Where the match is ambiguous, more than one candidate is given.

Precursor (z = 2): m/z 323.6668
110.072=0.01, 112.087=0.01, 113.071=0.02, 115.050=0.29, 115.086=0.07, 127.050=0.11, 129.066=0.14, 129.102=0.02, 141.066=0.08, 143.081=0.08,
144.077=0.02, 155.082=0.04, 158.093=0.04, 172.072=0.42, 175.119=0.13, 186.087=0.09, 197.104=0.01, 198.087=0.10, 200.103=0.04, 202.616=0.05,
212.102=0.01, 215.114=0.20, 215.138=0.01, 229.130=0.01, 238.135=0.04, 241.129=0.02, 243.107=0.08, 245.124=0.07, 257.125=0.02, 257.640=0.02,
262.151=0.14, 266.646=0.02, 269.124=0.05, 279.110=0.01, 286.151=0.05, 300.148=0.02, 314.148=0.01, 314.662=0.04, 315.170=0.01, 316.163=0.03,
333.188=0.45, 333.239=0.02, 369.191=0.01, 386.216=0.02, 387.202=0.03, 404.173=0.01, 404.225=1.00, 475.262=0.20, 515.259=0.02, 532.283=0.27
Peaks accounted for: 175.119 [y1 +R] | 333.188 [y3 +TG] | 404.225 [y4 +A] | 202.616 [y4++] | 475.262 [y5 +A] | 238.135 [y5++] | 532.283 [y6 +G] | 266.646 [y6++] | 115.050 [b1 +(carb)-A] | 172.072 [b2 +G] | 243.107 [b3 +A] | 314.148 [b4 +A] | 158.093 [y1-NH3] | 316.163 [y3-NH3] | 386.216 [y4-H2O] | 387.202 [y4-NH3] | 229.130 [y5-H2O++] | 515.259 [y6-NH3] | 257.640 [y6-H2O++] | 144.077 [a2] | 215.114 [a3] | 286.151 [a4] | 314.662 [precursor-H2O++] | 115.086 [int(AA-CO)] | 129.066 [int(GA)] | 143.081 [int(AA)] | 200.103 [int(GAA)] | 112.087 [imm. R-NH3]
Candidate: (carb)-AGAATGR - 0.90
Theoretical neutral mass: 645.3194 Da | Explained intensity: 81% | Backbone bonds with an ion: 5 of 6 | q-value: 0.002 | From protein: ATP synthase F(1) complex subunit beta, mitochondrial (ATP5F1B, P06576) | Organism: Homo sapiens | Precursor neutral mass: 645.319 Da | Stretches of unproven order: T5-G6

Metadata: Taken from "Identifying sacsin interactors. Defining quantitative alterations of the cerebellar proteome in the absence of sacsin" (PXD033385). The study covers Homo sapiens and Mus musculus. Conditions of this sample: strain: C57BL/6; material: cerebellum; genotype: Sacs knockout; extract: whole tissue lysate (8 M urea); method: Orbitrap Exploris 480. Enzyme used for proteolysis: trypsin. Fragmentation used: HCD.